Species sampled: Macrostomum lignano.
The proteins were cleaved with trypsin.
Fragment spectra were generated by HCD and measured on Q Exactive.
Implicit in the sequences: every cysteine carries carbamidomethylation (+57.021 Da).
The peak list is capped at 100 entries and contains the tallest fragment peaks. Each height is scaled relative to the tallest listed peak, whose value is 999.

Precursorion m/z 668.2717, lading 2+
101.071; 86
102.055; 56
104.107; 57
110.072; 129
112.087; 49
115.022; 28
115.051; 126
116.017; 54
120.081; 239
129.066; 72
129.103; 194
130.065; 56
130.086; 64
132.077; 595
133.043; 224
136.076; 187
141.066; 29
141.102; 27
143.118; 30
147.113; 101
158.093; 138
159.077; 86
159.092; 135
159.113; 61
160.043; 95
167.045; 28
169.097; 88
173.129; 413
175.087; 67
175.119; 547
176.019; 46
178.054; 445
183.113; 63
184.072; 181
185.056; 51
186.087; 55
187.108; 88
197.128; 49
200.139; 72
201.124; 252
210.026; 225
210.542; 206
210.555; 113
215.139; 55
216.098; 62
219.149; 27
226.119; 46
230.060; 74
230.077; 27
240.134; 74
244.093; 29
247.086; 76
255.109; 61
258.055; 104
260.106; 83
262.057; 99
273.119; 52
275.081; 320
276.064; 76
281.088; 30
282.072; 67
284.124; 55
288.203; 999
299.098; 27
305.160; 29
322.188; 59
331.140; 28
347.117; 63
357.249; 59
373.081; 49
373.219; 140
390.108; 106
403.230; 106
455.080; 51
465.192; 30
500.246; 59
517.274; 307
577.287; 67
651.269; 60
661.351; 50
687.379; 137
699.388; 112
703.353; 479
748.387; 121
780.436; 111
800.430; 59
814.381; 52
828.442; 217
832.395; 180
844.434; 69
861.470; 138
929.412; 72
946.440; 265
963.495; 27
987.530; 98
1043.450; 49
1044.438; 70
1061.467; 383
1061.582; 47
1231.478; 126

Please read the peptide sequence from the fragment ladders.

The precursor at m/z 668.2717, charge 2+, has a neutral mass of 1334.529 Da.

y series | from C-terminus | start H2O + H+ (19.018):
y1 175.119: +156.101 = R
y2 288.203: +113.084 = L/I
y3 403.230: +115.027 = D
y4 517.274: +114.044 = N
y5 703.353: +186.079 = W
y6 832.395: +129.042 = E
y7 946.440: +114.045 = N
y8 1061.467: +115.027 = D
Mass difference, last y ion to MH+: 274.07 = possibly C(+57.02) + N (order not shown)

b ladder as read from the N-terminus, with a proton (1.007) as the base:
b2 275.081: +274.074 = possibly C(+57.02) + N (order not shown)
b3 390.108: +115.027 = D

Partial sequence: {274.074}DNEWNDLR. Each L may be isoleucine.

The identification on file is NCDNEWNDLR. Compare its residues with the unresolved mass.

The gap of 274.074 is NC(cam), calculated 274.074.
The peptide's calculated mass is 1334.531 Da.

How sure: confident
Peaks accounted for: 102.055 Imm-E, 112.087 Imm-R-NH3, 133.043 Imm-C(cam), 158.093 y1-NH3, 159.092 Imm-W, 175.119 y1, 247.086 a2, 258.055 b2-NH3, 275.081 b2, 288.203 y2, 373.081 b3-NH3, 390.108 b3, 403.230 y3, 500.246 y4-NH3, 517.274 y4, 703.353 y5, 814.381 y6-H2O, 832.395 y6, 929.412 y7-NH3, 946.440 y7, 1043.450 y8-H2O, 1044.438 y8-NH3, 1061.467 y8